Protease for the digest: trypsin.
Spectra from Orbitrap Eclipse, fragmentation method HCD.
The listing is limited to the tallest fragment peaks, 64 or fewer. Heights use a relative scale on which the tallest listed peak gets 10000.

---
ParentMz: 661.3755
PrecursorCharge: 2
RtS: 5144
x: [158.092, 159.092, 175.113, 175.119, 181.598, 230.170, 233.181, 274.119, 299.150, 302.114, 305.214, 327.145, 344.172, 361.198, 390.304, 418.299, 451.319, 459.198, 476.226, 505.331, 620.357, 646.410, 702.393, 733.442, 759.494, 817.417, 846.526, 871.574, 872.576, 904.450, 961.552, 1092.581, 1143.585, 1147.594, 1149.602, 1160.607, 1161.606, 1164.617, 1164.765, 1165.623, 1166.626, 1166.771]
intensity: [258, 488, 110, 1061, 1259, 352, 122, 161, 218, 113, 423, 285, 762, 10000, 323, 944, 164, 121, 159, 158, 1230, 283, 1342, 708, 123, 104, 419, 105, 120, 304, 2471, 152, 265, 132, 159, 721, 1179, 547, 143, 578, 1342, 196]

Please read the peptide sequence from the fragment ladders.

The precursor at m/z 661.3755, charge 2+, has a neutral mass of 1320.736 Da.

y series | from C-terminus | start H2O + H+ (19.018):
y1 175.119: +156.101 = R
y2 361.198: +186.079 = W
y3 476.226: +115.028 = D
y5 702.393: +226.167 = perhaps L/I + L/I
y6 817.417: +115.024 = D
y7 904.450: +87.033 = S
Remaining mass between the last y ion and MH+: 417.29 = L/I with the terminal +304.21

The b-ion series, read from the N-terminus, with a start of 1.007 (one proton):
b1 418.299: +417.292 = L/I with the terminal +304.21
b2 505.331: +87.032 = S
b3 620.357: +115.026 = D
b4 733.442: +113.085 = L/I
b5 846.526: +113.084 = L/I
b6 961.552: +115.026 = D
Remaining mass between the last b ion and MH+ - H2O: 342.18 = a gap consistent with R + W

Sequence matched: (tmtpro)-LSDLLDWR (theoretical mass 1320.736 Da). The ladders do not distinguish L from I.

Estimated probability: 99%
Assignments: 361.20 y2 | 961.55 b6 | 702.39 y5 | 620.36 b3 | 175.12 y1 | 418.30 b1 | 344.17 y2-NH3 | 733.44 b4 | 159.09 imm. W | 305.21 cleaved tag | 846.53 b5 | 390.30 a1 | 904.45 y7 | 158.09 y1-NH3 | 274.12 int. DW-CO | 476.23 y3 | 505.33 b2 | 459.20 y3-NH3 | 302.11 int. DW | 817.42 y6